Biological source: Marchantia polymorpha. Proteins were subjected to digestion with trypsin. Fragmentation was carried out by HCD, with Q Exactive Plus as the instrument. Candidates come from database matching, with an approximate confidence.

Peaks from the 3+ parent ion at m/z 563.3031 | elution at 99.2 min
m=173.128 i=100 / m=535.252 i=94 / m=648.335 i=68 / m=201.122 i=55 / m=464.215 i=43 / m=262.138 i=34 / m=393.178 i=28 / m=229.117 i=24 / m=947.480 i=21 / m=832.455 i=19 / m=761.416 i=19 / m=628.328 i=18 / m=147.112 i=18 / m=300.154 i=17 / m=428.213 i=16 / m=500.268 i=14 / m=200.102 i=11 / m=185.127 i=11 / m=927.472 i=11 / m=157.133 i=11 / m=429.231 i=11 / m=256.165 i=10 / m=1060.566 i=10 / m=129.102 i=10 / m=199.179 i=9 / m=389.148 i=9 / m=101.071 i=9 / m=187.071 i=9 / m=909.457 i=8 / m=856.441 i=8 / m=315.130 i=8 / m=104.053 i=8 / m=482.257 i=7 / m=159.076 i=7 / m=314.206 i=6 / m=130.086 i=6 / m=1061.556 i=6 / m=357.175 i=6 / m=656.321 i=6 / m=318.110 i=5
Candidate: SLLDAQLDALIAAMDK
Confidence in the match: very strong
Elemental formula: C73H126N18O25S | Error: +0.7 ppm | Backbone bonds with an ion: 14 of 15 | Organism: Marchantia polymorpha | Neutral mass: 1686.887 Da | Order not fixed by the main ion series: S1-L2
Identified fragments:
* 101.071 = immonium Q
* 104.053 = immonium M
* 129.102 = y1-H2O
* 130.086 = y1-NH3
* 147.112 = y1
* 157.133 = internal AL-CO
* 159.076 = internal DA-CO
* 173.128 = a2
* 185.127 = internal AL
* 187.071 = internal DA
* 200.102 = internal AQ
* 201.122 = b2
* 229.117 = internal LD
* 256.165 = internal IAA
* 262.138 = y2
* 300.154 = internal LDA
* 314.206 = b3
* 315.130 = internal DAQ
* 318.110 = internal AMD
* 357.175 = internal QLD
* 389.148 = internal AAMD
* 393.178 = y3
* 428.213 = internal LDAQ
* 429.231 = b4
* 464.215 = y4
* 482.257 = b5-H2O
* 500.268 = b5
* 535.252 = y5
* 628.328 = b6
* 648.335 = y6
* 761.416 = y7
* 832.455 = y8
* 856.441 = b8
* 909.457 = b9-H2O
* 927.472 = b9
* 947.480 = y9
* 1060.566 = y10